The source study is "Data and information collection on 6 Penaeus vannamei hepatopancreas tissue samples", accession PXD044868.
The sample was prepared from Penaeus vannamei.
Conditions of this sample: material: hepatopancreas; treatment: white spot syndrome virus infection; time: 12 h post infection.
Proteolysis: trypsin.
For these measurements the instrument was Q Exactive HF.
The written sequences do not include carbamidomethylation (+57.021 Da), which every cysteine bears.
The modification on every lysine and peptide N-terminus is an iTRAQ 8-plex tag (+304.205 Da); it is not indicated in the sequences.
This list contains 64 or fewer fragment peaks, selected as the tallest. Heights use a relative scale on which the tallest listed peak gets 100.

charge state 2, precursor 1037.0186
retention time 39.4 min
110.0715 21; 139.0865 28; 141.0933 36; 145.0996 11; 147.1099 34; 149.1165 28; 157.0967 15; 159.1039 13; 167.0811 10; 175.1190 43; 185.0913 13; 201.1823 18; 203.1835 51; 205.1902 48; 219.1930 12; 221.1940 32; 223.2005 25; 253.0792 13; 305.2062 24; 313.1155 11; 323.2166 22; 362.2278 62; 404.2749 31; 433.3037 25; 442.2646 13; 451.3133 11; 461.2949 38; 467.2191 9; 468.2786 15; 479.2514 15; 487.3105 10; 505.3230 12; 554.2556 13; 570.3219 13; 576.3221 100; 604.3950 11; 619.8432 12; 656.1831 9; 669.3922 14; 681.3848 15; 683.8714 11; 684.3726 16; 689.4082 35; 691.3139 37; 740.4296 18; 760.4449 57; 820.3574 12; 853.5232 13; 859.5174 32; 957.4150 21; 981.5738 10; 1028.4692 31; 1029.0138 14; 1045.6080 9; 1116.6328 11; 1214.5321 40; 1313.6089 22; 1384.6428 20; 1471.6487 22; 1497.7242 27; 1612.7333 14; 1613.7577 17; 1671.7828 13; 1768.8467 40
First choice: GVDLAVWAHEHSYER, 0.99
Elemental formula: C86[13C]7H137N26[15N]O27
Mass error: -7.5 ppm
Share of listed intensity explained: 46%
Backbone bonds with an ion: 13 of 14
Measured neutral mass: 2072.023 Da
Residues the ladder does not order: Y13-E14
What each peak is:
mz,ion
576.3221,b3
362.2278,b1
760.4449,b5
175.1190,y1
1214.5321,y9
461.2949,b2
691.3139,y5
689.4082,b4
859.5174,b6
1028.4692,y8
1497.7242,y12
433.3037,a2
1313.6089,y10
110.0715,imm H
957.4150,y7
1384.6428,y11
1612.7333,y13
554.2556,y4
820.3574,y6
1116.6328,b8
467.2191,y3
1045.6080,b7